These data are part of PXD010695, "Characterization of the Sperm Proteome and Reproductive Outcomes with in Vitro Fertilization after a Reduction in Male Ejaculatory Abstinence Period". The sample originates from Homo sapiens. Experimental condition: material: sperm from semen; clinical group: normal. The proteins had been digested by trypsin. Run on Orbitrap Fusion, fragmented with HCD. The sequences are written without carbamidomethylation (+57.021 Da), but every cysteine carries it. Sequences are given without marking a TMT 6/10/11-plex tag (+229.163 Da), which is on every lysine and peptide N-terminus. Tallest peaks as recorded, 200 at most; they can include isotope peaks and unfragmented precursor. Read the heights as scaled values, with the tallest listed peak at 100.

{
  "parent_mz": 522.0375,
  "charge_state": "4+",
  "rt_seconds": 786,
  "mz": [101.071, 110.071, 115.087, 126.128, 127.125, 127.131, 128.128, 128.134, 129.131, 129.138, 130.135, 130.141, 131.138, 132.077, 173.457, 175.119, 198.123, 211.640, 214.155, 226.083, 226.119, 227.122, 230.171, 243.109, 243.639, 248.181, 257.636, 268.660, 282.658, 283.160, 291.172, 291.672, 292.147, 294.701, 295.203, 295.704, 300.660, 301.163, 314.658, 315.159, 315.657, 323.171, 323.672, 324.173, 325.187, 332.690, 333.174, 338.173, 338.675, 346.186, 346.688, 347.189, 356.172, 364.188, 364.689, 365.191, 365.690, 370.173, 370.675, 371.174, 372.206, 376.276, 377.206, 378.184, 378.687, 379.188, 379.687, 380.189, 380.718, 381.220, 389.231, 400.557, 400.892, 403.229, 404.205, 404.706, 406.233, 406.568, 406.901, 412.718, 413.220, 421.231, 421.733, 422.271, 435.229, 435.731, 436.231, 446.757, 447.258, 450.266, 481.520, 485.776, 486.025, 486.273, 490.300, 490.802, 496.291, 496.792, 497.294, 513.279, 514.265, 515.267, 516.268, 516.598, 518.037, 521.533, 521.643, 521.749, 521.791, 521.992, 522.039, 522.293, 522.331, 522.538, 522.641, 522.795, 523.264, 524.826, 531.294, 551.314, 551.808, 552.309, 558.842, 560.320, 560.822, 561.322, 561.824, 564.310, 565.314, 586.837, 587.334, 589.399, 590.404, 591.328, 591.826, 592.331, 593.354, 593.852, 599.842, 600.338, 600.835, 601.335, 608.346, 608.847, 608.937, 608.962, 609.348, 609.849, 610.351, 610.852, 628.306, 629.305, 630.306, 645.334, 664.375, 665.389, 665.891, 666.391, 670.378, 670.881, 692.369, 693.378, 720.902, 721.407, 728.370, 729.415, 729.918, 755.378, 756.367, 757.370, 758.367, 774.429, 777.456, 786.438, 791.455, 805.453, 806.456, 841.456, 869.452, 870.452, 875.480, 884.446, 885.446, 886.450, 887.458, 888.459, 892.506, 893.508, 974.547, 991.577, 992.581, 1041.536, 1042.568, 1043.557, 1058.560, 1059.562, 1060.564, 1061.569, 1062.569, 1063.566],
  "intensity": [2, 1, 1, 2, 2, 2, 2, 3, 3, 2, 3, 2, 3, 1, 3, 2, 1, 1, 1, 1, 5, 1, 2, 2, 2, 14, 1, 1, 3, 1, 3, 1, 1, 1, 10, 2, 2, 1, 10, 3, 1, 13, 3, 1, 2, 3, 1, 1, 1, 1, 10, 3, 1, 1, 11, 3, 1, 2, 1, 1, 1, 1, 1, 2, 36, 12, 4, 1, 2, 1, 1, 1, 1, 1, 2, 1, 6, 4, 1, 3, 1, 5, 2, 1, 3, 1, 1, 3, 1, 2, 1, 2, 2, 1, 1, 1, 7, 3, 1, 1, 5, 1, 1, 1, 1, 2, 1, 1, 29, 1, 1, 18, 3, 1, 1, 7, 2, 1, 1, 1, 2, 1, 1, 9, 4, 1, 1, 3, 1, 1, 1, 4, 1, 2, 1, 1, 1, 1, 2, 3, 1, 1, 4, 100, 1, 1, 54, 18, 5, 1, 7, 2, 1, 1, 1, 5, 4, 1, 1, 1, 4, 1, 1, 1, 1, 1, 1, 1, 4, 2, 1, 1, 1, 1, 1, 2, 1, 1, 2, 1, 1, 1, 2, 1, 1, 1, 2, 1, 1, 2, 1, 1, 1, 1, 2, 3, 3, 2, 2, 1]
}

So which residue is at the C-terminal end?
Arginine [R].

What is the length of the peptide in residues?
14 residues.

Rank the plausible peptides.
M[Oxidation]HNQIPQVTSDGKR (99%)

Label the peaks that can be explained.
101.07 -> Imm-Q, 110.07 -> Imm-H, 126.13 -> reporter ion, 127.13 -> reporter ion, 127.13 -> reporter ion, 128.13 -> reporter ion, 128.13 -> reporter ion, 129.13 -> reporter ion, 129.14 -> reporter ion, 130.14 -> reporter ion, 130.14 -> reporter ion, 131.14 -> reporter ion, 175.12 -> y1, 198.12 -> int. PQ-CO, 226.12 -> int. PQ, 227.12 -> int. PQ M+1, 230.17 -> cleaved tag, 243.11 -> int. NQ, 257.64 -> b2 2+, 295.20 -> y3 2+, 295.70 -> y3 2+ M+1, 314.66 -> b3 2+, 315.16 -> b3 2+ M+1, 325.19 -> int. PQV, 370.17 -> b4-NH3 2+, 370.68 -> b4-NH3 2+ M+1, 377.21 -> b1, 378.69 -> b4 2+, 379.19 -> b4 2+ M+1, 379.69 -> b4 2+ M+2, 380.19 -> b4 2+ M+3, 406.23 -> y9 3+, 406.57 -> y9 3+ M+1, 406.90 -> y9 3+ M+2, 435.23 -> b5 2+, 435.73 -> b5 2+ M+1, 436.23 -> b5 2+ M+2, 446.76 -> y6 2+, 447.26 -> y6 2+ M+1, 450.27 -> b2-CH4SO, 496.29 -> y7 2+, 496.79 -> y7 2+ M+1, 497.29 -> y7 2+ M+2, 514.27 -> b2, 515.27 -> b2 M+1, 516.27 -> b2 M+2, 522.04 -> prec 4+, 551.31 -> y8-H2O 2+, 551.81 -> y8-NH3 2+, 552.31 -> y8-NH3 2+ M+1, 560.32 -> y8 2+, 560.82 -> y8 2+ M+1, 561.32 -> y8 2+ M+2, 561.82 -> y8 2+ M+3, 564.31 -> b3-CH4SO, 565.31 -> b3-CH4SO M+1, 589.40 -> y3, 590.40 -> y3 M+1, 599.84 -> y9-H2O 2+, 600.34 -> y9-NH3 2+, 600.84 -> y9-NH3 2+ M+1, 601.34 -> y9-NH3 2+ M+2, 608.85 -> y9 2+, 609.35 -> y9 2+ M+1, 609.85 -> y9 2+ M+2, 610.35 -> y9 2+ M+3, 628.31 -> b3, 629.31 -> b3 M+1, 630.31 -> b3 M+2, 665.39 -> y10 2+, 665.89 -> y10 2+ M+1, 666.39 -> y10 2+ M+2, 692.37 -> b4-CH4SO, 693.38 -> b4-CH4SO M+1, 720.90 -> y11-NH3 2+, 721.41 -> y11-NH3 2+ M+1, 728.37 -> a4, 729.42 -> y11 2+, 729.92 -> y11 2+ M+1, 756.37 -> b4, 757.37 -> b4 M+1, 758.37 -> b4 M+2, 774.43 -> y5-NH3, 786.44 -> y12 2+, 791.46 -> y5, 805.45 -> b5-CH4SO, 806.46 -> b5-CH4SO M+1, 841.46 -> a5, 869.45 -> b5, 870.45 -> b5 M+1, 875.48 -> y6-NH3, 892.51 -> y6, 893.51 -> y6 M+1, 974.55 -> y7-NH3, 991.58 -> y7, 992.58 -> y7 M+1

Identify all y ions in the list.
y1, y3, y5, y6, y7, y8, y9, y10, y11 and y12.